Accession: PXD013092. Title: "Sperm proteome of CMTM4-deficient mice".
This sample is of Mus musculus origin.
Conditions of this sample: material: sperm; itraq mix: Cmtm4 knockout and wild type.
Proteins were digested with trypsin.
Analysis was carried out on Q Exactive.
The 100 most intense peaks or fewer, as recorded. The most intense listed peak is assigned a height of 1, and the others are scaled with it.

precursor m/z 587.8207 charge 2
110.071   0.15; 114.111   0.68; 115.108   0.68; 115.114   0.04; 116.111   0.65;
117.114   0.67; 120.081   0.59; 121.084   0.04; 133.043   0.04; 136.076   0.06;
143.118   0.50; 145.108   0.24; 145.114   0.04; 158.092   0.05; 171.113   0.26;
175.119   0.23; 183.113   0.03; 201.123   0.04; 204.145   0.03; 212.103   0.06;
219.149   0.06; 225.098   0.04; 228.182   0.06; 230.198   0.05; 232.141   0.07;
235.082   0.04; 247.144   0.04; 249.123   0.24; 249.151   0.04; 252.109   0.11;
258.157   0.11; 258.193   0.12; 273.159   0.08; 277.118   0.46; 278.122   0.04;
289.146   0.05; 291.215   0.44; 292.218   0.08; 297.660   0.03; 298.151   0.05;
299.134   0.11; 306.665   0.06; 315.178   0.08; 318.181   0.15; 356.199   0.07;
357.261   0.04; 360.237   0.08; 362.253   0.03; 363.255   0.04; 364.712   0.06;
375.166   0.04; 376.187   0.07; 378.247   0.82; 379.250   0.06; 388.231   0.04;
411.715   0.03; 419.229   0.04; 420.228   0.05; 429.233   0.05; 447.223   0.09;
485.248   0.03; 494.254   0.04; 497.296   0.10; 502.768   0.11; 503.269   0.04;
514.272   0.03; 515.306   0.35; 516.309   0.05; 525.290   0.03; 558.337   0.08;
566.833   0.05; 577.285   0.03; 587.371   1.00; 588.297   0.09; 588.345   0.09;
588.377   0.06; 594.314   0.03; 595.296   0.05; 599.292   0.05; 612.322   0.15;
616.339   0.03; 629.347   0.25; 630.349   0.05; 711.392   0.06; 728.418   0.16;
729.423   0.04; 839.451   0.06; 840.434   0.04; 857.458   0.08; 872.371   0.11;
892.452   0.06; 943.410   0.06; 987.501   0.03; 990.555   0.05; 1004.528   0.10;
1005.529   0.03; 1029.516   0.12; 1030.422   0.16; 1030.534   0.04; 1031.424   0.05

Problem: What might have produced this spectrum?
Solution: AVFEVNHSK(itraq4) (99%)

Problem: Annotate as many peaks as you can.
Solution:
291.22	y1
378.25	y2
515.31	y3
629.35	y4
315.18	y4^2+
728.42	y5
364.71	y5^2+
857.46	y6
429.23	y6^2+
1004.53	y7
502.77	y7^2+
171.11	b2
318.18	b3
447.22	b4
360.24	y2-H2O
497.30	y3-H2O
612.32	y4-NH3
306.67	y4-NH3^2+
711.39	y5-NH3
356.20	y5-NH3^2+
839.45	y6-H2O
840.43	y6-NH3
420.23	y6-H2O^2+
987.50	y7-NH3
494.25	y7-NH3^2+
143.12	a2
419.23	a4
219.15	internal-VF-CO
225.10	internal-HS
247.14	internal-VF
249.12	internal-FE-CO
252.11	internal-NH
277.12	internal-FE
376.19	internal-VFE
110.07	imm H
120.08	imm F
145.11	cleaved tag
114.11	reporter ion
115.11	reporter ion
115.11	reporter ion
116.11	reporter ion
117.11	reporter ion
121.08	imm F iso1
278.12	internal-FE iso1
292.22	y1 iso1
379.25	y2 iso1
503.27	y7^2+ iso1
516.31	y3 iso1
630.35	y4 iso1
729.42	y5 iso1
1005.53	y7 iso1

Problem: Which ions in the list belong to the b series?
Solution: b2, b3 and b4.